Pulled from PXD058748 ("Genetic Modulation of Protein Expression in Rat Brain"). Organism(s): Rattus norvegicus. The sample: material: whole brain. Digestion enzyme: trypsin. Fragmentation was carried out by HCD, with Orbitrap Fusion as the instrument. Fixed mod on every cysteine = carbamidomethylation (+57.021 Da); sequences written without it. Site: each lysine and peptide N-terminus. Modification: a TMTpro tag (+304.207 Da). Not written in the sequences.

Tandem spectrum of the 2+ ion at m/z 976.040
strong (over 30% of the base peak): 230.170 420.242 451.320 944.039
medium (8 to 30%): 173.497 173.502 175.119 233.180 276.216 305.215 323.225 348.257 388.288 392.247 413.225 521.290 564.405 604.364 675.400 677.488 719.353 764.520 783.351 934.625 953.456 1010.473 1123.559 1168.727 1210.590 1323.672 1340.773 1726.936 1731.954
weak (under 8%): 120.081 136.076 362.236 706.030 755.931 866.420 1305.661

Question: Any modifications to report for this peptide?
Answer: Reportable modification: yes; oxidation on M3.

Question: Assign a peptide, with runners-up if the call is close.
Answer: DTM(+15.99)DFSGLSLIK
Conf.: high

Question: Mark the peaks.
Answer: [(120.081, "Imm-F"), (305.215, "tag ion"), (392.247, "a1"), (420.242, "b1"), (451.320, "y1"), (521.290, "b2"), (564.405, "y2"), (677.488, "y3"), (719.353, "b4-CH4SO"), (764.520, "y4"), (783.351, "b4"), (866.420, "b5-CH4SO"), (934.625, "y6"), (944.039, "p-CH4SO++"), (953.456, "b6-CH4SO"), (1010.473, "b7-CH4SO"), (1123.559, "b8-CH4SO"), (1168.727, "y8"), (1210.590, "b9-CH4SO"), (1323.672, "b10-CH4SO")]